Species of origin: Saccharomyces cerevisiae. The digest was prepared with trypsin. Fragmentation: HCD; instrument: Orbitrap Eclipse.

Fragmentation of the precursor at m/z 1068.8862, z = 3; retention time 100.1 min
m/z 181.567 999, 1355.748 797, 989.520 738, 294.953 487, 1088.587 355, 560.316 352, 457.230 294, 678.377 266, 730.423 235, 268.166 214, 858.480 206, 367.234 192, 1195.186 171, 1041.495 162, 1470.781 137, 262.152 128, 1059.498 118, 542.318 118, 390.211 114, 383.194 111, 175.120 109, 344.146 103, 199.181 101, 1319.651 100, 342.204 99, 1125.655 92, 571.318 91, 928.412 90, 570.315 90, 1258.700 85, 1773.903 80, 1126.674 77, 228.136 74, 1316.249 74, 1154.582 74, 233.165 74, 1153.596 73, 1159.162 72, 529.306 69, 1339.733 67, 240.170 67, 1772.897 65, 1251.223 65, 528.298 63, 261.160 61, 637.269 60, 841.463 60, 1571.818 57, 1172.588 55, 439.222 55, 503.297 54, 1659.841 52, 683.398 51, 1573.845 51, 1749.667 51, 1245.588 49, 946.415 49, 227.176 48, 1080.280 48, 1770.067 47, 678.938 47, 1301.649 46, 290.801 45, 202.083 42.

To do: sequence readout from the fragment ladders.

Neutral precursor mass: 3203.637 Da, from m/z 1068.8862 at charge 3+.

From a start of water plus a proton (19.018), the y ions read from the C-terminal end:
y1 175.120: +156.102 = R
y2 262.152: +87.032 = S
y3 390.211: +128.059 = Q
y4 503.297: +113.086 = L/I
y5 560.316: +57.019 = G
y 730.423: +170.107 = a gap (could be A + V, or G + L/I, in either order)
y 858.480: +128.057 = Q
y 989.520: +131.040 = M
y 1088.587: +99.067 = V
y 1258.700: +170.113 = a gap (could be A + V, or G + L/I, in either order)
y 1355.748: +97.048 = P
y 1470.781: +115.033 = D
y 1571.818: +101.037 = T
y 1772.897: +201.079 = a gap (could be N + S, in either order)
Step from the last y ion to MH+: 1431.75 = an unresolved gap

Start at 1.007 (a proton) and follow the b series from the N-terminus:
b2 227.176: +226.169 = maybe L/I + L/I
b3 342.204: +115.028 = D
b4 457.230: +115.026 = D
b5 570.315: +113.085 = L/I
b6 683.398: +113.083 = L/I
b 1059.498: +376.100 = an unresolved gap
b 1172.588: +113.090 = L/I
b 1319.651: +147.063 = F

Across the two ladders, b 1319.651 to the complement of y 1772.897: 113.10 = L/I

The steps fix <gap 226.169>DDLL<gap 376.100>LFL<gap 201.079>TDP<gap 170.113>VMQ<gap 170.107>GLQSR, where a mass stands for residues that they leave open. L = Leu or Ile.

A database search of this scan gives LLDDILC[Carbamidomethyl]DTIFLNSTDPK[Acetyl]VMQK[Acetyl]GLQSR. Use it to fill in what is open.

The gap of 226.169 is LL, calculated 226.168.
The gap of 376.100 is C[Carbamidomethyl]DT, calculated 376.105.
The gap of 201.079 is NS, calculated 201.075.
The gap of 170.113 is K[Acetyl], calculated 170.106.
The gap of 170.107 is K[Acetyl], calculated 170.106.
Calculated mass 3203.621 Da; observed 3203.637 Da.

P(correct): 90%
Peaks accounted for: y1+ 175.12 | a2+ 199.18 | internal NS 202.08 | b2+ 227.18 | internal LN 228.14 | internal IF-CO 233.17 | internal PK[Acetyl]-CO 240.17 | internal IF 261.16 | y2+ 262.15 | internal PK[Acetyl] 268.17 | b3+ 342.20 | internal LDD 344.15 | internal PK[Acetyl]V 367.23 | internal DPK[Acetyl] 383.19 | y3+ 390.21 | b4-H2O+ 439.22 | b4+ 457.23 | y4+ 503.30 | a5+ 542.32 | y5+ 560.32 | b5+ 570.32 | y11++ 678.38 | b6+ 683.40 | y6+ 730.42 | y7-NH3+ 841.46 | y7+ 858.48 | y8+ 989.52 | b9-H2O+ 1041.50 | b9+ 1059.50 | y9+ 1088.59 | b10-H2O+ 1154.58 | b10+ 1172.59 | y10+ 1258.70 | b11-H2O+ 1301.65 | b11+ 1319.65 | y11+ 1355.75 | y12+ 1470.78 | y13+ 1571.82 | y15+ 1772.90 | y15+ isotope 1773.90